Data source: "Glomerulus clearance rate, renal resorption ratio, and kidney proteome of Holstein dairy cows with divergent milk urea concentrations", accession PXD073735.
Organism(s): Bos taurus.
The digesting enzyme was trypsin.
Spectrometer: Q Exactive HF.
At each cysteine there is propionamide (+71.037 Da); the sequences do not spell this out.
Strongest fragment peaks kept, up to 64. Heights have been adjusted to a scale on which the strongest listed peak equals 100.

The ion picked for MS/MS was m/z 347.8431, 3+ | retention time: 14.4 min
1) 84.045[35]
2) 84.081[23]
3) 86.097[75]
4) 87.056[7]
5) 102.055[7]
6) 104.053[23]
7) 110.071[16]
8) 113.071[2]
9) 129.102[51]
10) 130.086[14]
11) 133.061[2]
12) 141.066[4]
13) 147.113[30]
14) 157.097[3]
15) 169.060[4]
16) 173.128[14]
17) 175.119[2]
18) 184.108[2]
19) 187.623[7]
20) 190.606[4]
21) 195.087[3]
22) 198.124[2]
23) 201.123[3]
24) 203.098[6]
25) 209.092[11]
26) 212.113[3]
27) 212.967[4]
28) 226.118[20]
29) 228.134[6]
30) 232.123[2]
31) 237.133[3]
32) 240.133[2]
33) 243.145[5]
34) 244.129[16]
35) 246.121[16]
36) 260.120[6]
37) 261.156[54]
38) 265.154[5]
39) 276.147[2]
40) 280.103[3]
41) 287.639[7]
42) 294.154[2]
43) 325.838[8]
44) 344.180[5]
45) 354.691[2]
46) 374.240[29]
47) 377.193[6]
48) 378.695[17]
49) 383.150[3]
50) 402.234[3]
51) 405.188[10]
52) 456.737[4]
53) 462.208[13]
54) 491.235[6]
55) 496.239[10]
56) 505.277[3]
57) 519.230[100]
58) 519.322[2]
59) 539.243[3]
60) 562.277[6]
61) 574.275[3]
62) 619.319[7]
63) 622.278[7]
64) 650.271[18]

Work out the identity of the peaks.
147.11 = y1+ +K; 261.16 = y2+ +N; 374.24 = y3+ +I; 187.62 = y3++; 505.28 = y4+ +M; 619.32 = y6+ +GG; 378.70 = y7++ +H; 456.74 = y9++ +GV; 129.10 = y1-H2O+; 130.09 = y1-NH3+; 243.15 = y2-H2O+; 244.13 = y2-NH3+; 169.06 = b2-H2O+; 405.19 = b4-H2O+; 203.10 = b4-H2O++; 462.21 = b5-H2O+; 519.23 = b6-H2O+; 260.12 = b6-H2O++; 650.27 = b7-H2O+; 102.06 = a1+; 157.10 = internal GV; 195.09 = internal HG; 228.13 = internal IN; 237.13 = internal VH; 294.15 = internal GVH; 383.15 = internal HGGM; 84.05 = E-H2O immonium; 84.08 = K-NH3 immonium; 86.10 = L/I immonium; 87.06 = N immonium; 104.05 = M immonium; 110.07 = H immonium

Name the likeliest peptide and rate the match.
EGVHGGMINK
Probability: 99%

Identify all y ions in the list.
y1, y2, y3, y4, y6, y7 and y9.

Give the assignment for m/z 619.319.
m/z: 619.319 | Ion: y6+ | Description: the last 6 residues (GGMINK), charge 1+

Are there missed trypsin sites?
None present.